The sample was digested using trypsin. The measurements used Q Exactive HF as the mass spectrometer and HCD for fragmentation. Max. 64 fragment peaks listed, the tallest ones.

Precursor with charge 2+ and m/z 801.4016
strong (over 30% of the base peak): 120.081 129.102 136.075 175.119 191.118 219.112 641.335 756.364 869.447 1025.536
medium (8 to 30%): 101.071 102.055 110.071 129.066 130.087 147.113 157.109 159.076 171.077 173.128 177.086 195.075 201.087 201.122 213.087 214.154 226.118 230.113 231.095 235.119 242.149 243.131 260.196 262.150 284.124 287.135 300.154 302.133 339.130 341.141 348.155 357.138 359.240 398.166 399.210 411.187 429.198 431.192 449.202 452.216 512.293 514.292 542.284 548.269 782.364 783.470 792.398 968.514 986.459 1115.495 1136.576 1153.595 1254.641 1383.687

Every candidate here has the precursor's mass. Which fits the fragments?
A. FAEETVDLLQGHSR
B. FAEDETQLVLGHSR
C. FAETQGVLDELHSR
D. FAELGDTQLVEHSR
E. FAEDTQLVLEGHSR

C

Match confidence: 99%
Annotated peaks:
m/z 101.071: imm Q
m/z 102.055: imm E
m/z 110.071: imm H
m/z 120.081: imm F
m/z 157.109: y1-H2O+
m/z 175.119: y1+
m/z 191.118: a2+
m/z 201.087: int. AE
m/z 219.112: b2+
m/z 230.113: int. TQ
m/z 262.150: y2+
m/z 284.124: int. AET-H2O
m/z 287.135: int. TQG
m/z 302.133: int. AET
m/z 348.155: b3+
m/z 399.210: y3+
m/z 431.192: b4-H2O+
m/z 449.202: b4+
m/z 512.293: y4+
m/z 641.335: y5+
m/z 756.364: y6+
m/z 792.398: precursor-H2O++
m/z 869.447: y7+
m/z 968.514: y8+
m/z 1025.536: y9+
m/z 1136.576: y10-NH3+
m/z 1153.595: y10+
m/z 1254.641: y11+
m/z 1383.687: y12+